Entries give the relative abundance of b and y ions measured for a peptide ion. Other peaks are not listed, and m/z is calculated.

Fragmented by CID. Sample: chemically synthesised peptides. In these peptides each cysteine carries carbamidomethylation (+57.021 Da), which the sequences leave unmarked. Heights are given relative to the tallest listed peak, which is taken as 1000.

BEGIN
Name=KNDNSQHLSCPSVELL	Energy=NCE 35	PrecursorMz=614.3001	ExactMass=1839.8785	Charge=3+
mass=243.145;height=14 = b2
mass=245.186;height=52 = y2
mass=280.127;height=3 = b5²⁺
mass=344.156;height=4 = b6²⁺
mass=358.172;height=6 = b3
mass=374.229;height=28 = y3
mass=469.228;height=10 = b8²⁺
mass=472.215;height=8 = b4
mass=473.297;height=8 = y4
mass=512.744;height=17 = b9²⁺
mass=559.247;height=18 = b5
mass=560.329;height=3 = y5
mass=577.797;height=14 = y10²⁺
mass=592.759;height=72 = b10²⁺
mass=641.286;height=6 = b11²⁺
mass=641.827;height=6 = y11²⁺
mass=657.382;height=20 = y6
mass=684.802;height=26 = b12²⁺
mass=685.343;height=24 = y12²⁺
mass=687.306;height=9 = b6
mass=734.336;height=197 = b13²⁺
mass=742.364;height=11 = y13²⁺
mass=798.857;height=1000 = b14²⁺
mass=799.878;height=289 = y14²⁺
mass=817.412;height=6 = y7
mass=824.365;height=4 = b7
mass=855.399;height=750 = b15²⁺
mass=856.899;height=131 = y15²⁺
mass=904.444;height=3 = y8
mass=937.449;height=2 = b8
mass=1017.529;height=1 = y9
mass=1024.481;height=2 = b9
mass=1154.587;height=1 = y10
mass=1184.511;height=1 = b10
mass=1467.665;height=1 = b13
END

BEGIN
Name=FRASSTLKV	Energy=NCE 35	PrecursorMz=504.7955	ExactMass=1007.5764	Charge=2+
mass=231.627;height=1 = b4²⁺
mass=246.181;height=119 = y2
mass=274.176;height=2 = y5²⁺
mass=275.143;height=2 = b5²⁺
mass=304.177;height=27 = b2
mass=353.211;height=2 = y7²⁺
mass=359.265;height=28 = y3
mass=375.214;height=11 = b3
mass=382.208;height=3 = b7²⁺
mass=431.261;height=15 = y8²⁺
mass=446.256;height=152 = b8²⁺
mass=460.313;height=22 = y4
mass=462.246;height=17 = b4
mass=547.345;height=6 = y5
mass=549.278;height=32 = b5
mass=634.377;height=7 = y6
mass=650.326;height=107 = b6
mass=705.414;height=31 = y7
mass=763.410;height=1000 = b7
mass=861.515;height=1 = y8
mass=891.505;height=54 = b8
END

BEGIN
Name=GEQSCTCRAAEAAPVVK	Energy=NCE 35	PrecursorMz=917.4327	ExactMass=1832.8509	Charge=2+
mass=315.130;height=12 = b3
mass=345.250;height=11 = y3
mass=402.162;height=9 = b4
mass=428.250;height=12 = y9²⁺
mass=442.302;height=367 = y4
mass=490.190;height=3 = b8²⁺
mass=506.301;height=6 = y10²⁺
mass=513.340;height=108 = y5
mass=525.708;height=14 = b9²⁺
mass=561.227;height=17 = b10²⁺
mass=562.193;height=8 = b5
mass=584.377;height=127 = y6
mass=586.316;height=17 = y11²⁺
mass=625.748;height=16 = b11²⁺
mass=661.267;height=98 = b12²⁺
mass=663.240;height=7 = b6
mass=696.785;height=152 = b13²⁺
mass=713.419;height=67 = y7
mass=716.855;height=21 = y13²⁺
mass=745.312;height=117 = b14²⁺
mass=760.371;height=60 = y14²⁺
mass=784.456;height=47 = y8
mass=794.846;height=103 = b15²⁺
mass=823.271;height=11 = b7
mass=824.401;height=236 = y15²⁺
mass=844.380;height=135 = b16²⁺
mass=855.493;height=74 = y9
mass=888.922;height=23 = y16²⁺
mass=979.372;height=56 = b8
mass=1011.595;height=23 = y10
mass=1050.409;height=54 = b9
mass=1121.446;height=86 = b10
mass=1171.625;height=23 = y11
mass=1250.489;height=343 = b11
mass=1272.673;height=28 = y12
mass=1321.526;height=260 = b12
mass=1392.563;height=1000 = b13
mass=1432.703;height=4 = y13
mass=1489.616;height=1 = b14
mass=1519.736;height=7 = y14
mass=1588.684;height=136 = b15
mass=1687.753;height=114 = b16
END

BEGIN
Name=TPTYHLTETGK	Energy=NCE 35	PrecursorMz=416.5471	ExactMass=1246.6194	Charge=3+
mass=147.113;height=31 = y1
mass=153.095;height=15 = y3²⁺
mass=199.108;height=176 = b2
mass=204.134;height=22 = y2
mass=268.140;height=7 = y5²⁺
mass=300.155;height=63 = b3
mass=300.642;height=63 = b5²⁺
mass=305.182;height=70 = y3
mass=324.682;height=61 = y6²⁺
mass=357.184;height=82 = b6²⁺
mass=393.211;height=177 = y7²⁺
mass=407.708;height=615 = b7²⁺
mass=434.225;height=49 = y4
mass=463.219;height=42 = b4
mass=472.230;height=30 = b8²⁺
mass=474.743;height=87 = y8²⁺
mass=525.267;height=1000 = y9²⁺
mass=535.272;height=193 = y5
mass=551.264;height=42 = b10²⁺
mass=573.793;height=872 = y10²⁺
mass=600.278;height=91 = b5
mass=648.356;height=83 = y6
mass=713.362;height=11 = b6
mass=785.415;height=4 = y7
mass=814.409;height=3 = b7
mass=943.452;height=7 = b8
mass=948.479;height=8 = y8
END